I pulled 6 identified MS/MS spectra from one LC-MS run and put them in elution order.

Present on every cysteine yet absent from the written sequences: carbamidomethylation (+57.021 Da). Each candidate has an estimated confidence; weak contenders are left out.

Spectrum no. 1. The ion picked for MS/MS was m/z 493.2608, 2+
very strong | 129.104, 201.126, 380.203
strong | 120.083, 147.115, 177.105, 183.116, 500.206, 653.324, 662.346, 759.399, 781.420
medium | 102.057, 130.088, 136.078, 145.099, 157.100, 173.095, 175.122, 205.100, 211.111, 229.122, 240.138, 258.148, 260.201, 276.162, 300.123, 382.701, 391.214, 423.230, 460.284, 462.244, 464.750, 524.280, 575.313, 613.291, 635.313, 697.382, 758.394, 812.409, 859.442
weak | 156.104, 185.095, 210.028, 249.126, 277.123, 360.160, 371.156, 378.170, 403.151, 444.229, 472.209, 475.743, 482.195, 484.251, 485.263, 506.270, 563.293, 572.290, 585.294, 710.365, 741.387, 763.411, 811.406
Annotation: 129.104: y1-H2O, 177.105: a2, 120.083: immonium F, 147.115: y1, 653.324: y5, 781.420: y6, 130.088: y1-NH3, 391.214: y6^2, 524.280: y4, 635.313: y5-H2O, 258.148: y2-H2O, 382.701: y6-NH3^2, 102.057: immonium E, 464.750: y7^2, 423.230: y3, 205.100: b2, 462.244: b4, 276.162: y2, 484.251: precursor-H2O^2, 763.411: y6-H2O, 710.365: b6, 444.229: b4-H2O, 360.160: int(ETF-H2O), 506.270: y4-H2O, 563.293: b5, 378.170: int(ETF)
Proposed peptide: GFKETFEK, 99%
Modified residues: none
Elemental formula: C46H68N10O14
Mass error: +15.6 ppm
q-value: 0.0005

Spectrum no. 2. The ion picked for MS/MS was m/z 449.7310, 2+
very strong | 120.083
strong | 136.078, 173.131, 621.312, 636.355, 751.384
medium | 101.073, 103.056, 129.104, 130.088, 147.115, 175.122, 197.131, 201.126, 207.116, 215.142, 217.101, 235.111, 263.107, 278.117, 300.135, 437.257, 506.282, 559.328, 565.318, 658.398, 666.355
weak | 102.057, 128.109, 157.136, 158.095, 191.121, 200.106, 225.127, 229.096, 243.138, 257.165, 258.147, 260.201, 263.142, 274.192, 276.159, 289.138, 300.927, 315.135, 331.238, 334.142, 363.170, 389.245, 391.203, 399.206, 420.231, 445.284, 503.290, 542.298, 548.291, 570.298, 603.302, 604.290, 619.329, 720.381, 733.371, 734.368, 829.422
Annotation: 120.083: immonium F, 636.355: y5, 136.078: immonium Y, 751.384: y6, 235.111: a2, 263.107: b2, 175.122: y1, 437.257: y3, 565.318: y4, 101.073: immonium Q, 548.291: y4-NH3, 274.192: y2, 420.231: y3-NH3, 200.106: int(AQ), 391.203: int(QYV), 315.135: int(DAQ), 257.165: y2-NH3, 619.329: y5-NH3, 158.095: y1-NH3, 363.170: int(AQY), 263.142: int(YV), 334.142: b3, 733.371: y6-H2O
Proposed peptide: FDAQYVR, 99%
Modified residues: none
Elemental formula: C41H59N11O12
Mass error: +14.4 ppm
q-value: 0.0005

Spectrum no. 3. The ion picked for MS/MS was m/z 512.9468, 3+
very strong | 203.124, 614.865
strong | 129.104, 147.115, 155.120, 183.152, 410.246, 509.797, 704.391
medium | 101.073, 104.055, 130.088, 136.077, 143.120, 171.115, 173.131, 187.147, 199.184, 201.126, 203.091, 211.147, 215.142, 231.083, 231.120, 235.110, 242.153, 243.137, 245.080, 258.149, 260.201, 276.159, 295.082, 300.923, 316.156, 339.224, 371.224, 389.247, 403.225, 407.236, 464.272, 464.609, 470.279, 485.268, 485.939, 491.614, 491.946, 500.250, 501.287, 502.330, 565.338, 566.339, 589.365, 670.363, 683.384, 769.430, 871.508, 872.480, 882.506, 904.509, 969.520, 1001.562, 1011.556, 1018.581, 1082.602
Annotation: 129.104: y1-H2O, 704.391: y6, 147.115: y1, 130.088: y1-NH3, 589.365: y5, 1001.562: y9, 491.946: precursor-CH4SO^3+i, 389.247: y3, 491.614: precursor-CH4SO^3, 501.287: y9^2, 276.159: y2, 258.149: y2-H2O, 295.082: b2, 565.338: y10^2, 904.509: y8, 104.055: immonium M, 231.083: b2-CH4SO, 502.330: y4, 316.156: int(SID)
Proposed peptide: M(+15.99)M(+15.99)IKPSIDSLLEK, 99%
Modified residues: oxidation on M1 and oxidation on M2
Elemental formula: C66H117N15O22S2
Mass error: +16.0 ppm
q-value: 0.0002
Probable co-eluting peptide: VADEIEIVGIHDTK [z=3] - 171.115: b2, 500.250: y4, 670.363: y6, 769.430: y7, 1011.556: y9

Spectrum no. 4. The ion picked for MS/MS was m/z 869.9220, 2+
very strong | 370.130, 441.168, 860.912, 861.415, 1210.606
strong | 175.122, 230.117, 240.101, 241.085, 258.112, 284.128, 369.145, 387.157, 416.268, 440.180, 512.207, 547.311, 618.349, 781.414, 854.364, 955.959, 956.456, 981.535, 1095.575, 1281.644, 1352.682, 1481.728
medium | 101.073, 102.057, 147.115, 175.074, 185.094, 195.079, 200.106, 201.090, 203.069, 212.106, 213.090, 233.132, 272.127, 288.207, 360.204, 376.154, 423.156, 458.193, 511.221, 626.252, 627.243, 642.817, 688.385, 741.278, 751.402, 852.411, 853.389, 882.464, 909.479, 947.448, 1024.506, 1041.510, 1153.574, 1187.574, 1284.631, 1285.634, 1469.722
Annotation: 861.415: precursor-H2O^2+i, 860.912: precursor-H2O^2, 370.130: b3-NH3, 441.168: b4-NH3, 1210.606: y10, 1281.644: y11, 1095.575: y9, 258.112: b2, 241.085: b2-NH3, 618.349: y5, 781.414: y6, 387.157: b3, 981.535: y8, 1352.682: y12, 547.311: y4, 240.101: b2-H2O, 175.122: y1, 369.145: b3-H2O, 230.117: a2, 512.207: b5-NH3, 416.268: y3, 1481.728: y13, 440.180: b4-H2O, 854.364: b8-NH3, 626.252: b6-H2O, 288.207: y2, 102.057: immonium E, 201.090: int(EA), 101.073: a1, 741.278: b7-NH3, 458.193: b4, 272.127: int(EAA), 511.221: b5-H2O
Proposed peptide: QEEAADNISYAMQLR, 99%
Modified residues: none
Elemental formula: C72H115N21O27S
Mass error: +17.4 ppm
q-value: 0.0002

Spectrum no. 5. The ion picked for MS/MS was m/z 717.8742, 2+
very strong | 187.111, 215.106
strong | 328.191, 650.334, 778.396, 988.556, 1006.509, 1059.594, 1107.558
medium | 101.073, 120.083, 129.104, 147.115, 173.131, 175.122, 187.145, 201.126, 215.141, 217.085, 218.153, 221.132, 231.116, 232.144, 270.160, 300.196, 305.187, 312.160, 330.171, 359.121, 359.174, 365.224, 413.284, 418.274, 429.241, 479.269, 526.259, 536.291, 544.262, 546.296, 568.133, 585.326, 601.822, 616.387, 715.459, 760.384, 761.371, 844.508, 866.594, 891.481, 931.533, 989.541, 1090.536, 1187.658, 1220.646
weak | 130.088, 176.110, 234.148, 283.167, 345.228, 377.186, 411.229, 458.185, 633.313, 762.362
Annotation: 215.106: b2, 187.111: a2, 1107.558: y10, 1006.509: y9, 650.334: y6, 778.396: y7, 328.191: b3, 891.481: y8, 330.171: int(LTD), 761.371: y7-NH3, 300.196: a3, 215.141: int(LT), 120.083: immonium F, 536.291: y5, 101.073: immonium Q, 147.115: y1, 1220.646: y11, 312.160: int(LTD-H2O), 218.153: y2, 187.145: int(LT-CO), 201.126: y2-NH3, 429.241: b4, 129.104: y1-H2O, 365.224: y3, 217.085: int(TD), 1090.536: y10-NH3, 526.259: b5-H2O, 601.822: y11-H2O^2, 479.269: y4, 130.088: y1-NH3, 411.229: b4-H2O, 633.313: y6-NH3
Proposed peptide: DVLTDIQNGNFAK, 99%
Modified residues: none
Elemental formula: C62H99N17O22
Mass error: +13.1 ppm
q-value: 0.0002

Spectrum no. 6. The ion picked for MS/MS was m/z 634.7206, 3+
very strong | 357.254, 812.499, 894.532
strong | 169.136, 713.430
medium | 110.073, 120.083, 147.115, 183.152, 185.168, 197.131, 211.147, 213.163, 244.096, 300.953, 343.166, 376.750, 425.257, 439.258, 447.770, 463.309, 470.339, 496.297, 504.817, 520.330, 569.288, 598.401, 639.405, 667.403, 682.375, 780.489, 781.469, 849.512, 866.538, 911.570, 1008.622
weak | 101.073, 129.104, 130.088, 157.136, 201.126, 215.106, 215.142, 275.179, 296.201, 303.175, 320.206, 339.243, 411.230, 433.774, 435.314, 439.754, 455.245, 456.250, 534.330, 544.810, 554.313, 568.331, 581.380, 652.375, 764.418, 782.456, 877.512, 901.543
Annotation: 812.499: y7, 894.532: b8, 357.254: y3, 169.136: int(PV-CO), 713.430: y6, 780.489: b7, 667.403: b6, 343.166: int(VDQ), 147.115: y1, 197.131: int(PV), 504.817: y9^2, 598.401: y5, 447.770: b8^2, 1008.622: y9, 911.570: y8, 496.297: b9^2, 185.168: a2, 470.339: y4, 183.152: int(LP-CO), 211.147: int(LP), 866.538: a8, 213.163: b2, 463.309: b4, 520.330: b5, 439.258: b8-NH3^2, 120.083: immonium F, 110.073: immonium H, 244.096: int(DQ), 639.405: a6, 130.088: y1-NH3, 456.250: int(VDQL), 129.104: y1-H2O, 455.245: int(IHGF), 877.512: b8-NH3, 339.243: y3-H2O, 101.073: immonium Q, 652.375: int(PVVDQL), 435.314: a4, 296.201: int(PVV), 411.230: int(PVVD), 215.106: int(VD)
Proposed peptide: LVIHGFLNPVVDQLPIK, 99%
Modified residues: none
Elemental formula: C91H148N22O22
Mass error: +13.7 ppm
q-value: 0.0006

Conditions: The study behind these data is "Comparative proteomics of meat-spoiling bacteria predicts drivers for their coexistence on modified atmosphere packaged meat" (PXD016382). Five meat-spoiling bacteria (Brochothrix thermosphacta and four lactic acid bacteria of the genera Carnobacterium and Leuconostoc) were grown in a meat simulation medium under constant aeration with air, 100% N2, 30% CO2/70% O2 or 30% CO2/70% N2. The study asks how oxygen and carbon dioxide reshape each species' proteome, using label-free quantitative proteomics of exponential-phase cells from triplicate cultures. Conditions of this sample: material: bacterial cells; medium: meat simulation medium; time: exponential growth phase. Peptides were generated by digestion with trypsin. Which instrument and fragmentation? Q Exactive HF-X and HCD.